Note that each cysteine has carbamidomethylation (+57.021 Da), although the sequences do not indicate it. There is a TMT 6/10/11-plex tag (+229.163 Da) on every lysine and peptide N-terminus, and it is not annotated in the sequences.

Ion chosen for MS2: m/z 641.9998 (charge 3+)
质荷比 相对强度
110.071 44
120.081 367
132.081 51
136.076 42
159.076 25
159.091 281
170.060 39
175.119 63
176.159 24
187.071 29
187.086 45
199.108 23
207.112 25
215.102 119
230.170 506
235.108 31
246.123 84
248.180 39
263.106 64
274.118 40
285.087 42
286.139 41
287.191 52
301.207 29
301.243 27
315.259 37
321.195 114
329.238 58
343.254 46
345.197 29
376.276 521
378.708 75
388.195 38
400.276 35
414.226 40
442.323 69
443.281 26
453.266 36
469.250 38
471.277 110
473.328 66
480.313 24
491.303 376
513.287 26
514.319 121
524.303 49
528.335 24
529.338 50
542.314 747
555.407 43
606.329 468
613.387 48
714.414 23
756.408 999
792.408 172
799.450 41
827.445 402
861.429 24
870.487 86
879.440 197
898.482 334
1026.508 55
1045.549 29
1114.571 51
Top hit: GPSAVDAAFSWDDK, probability 0.99
Elemental formula: C81[13C]8H132N18[15N]2O27
Calculated mass: 1922.9780 Da
Precursor mass error: -0.2 ppm
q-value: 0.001
Measured neutral mass: 1922.978 Da
Residues whose order the peaks leave open: P2-S3, V5-D6
Peak identities: 376.276 is y(1), 491.303 is y(2), 606.329 is y(3), 792.408 is y(4), 879.440 is y(5), 1026.508 is y(6), 287.191 is b(1), 471.277 is b(3), 542.314 is b(4), 756.408 is b(6), 827.445 is b(7), 898.482 is b(8), 1045.549 is b(9), 388.195 is y(4)-17^2, 861.429 is y(5)-18, 453.266 is b(3)-18, 524.303 is b(4)-18, 1114.571 is b(10)-18, 443.281 is a(3), 514.319 is a(4), 799.450 is a(7), 870.487 is a(8), 159.076 is internal-SA, 187.071 is internal-DA, 207.112 is internal-FS-28, 215.102 is internal-VD, 235.108 is internal-FS, 246.123 is internal-SW-28, 274.118 is internal-SW, 286.139 is internal-AVD, 120.081 is immonium F, 159.091 is immonium W, 230.170 is whole tag

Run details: Taxon: Sus scrofa domesticus. Experimental condition: material: lung tissue; tmt mix: control and hydrogen sulfide inhalation lung samples; fraction: fraction 4. Proteins were digested with trypsin. Spectra were recorded on Orbitrap Fusion Lumos using HCD fragmentation.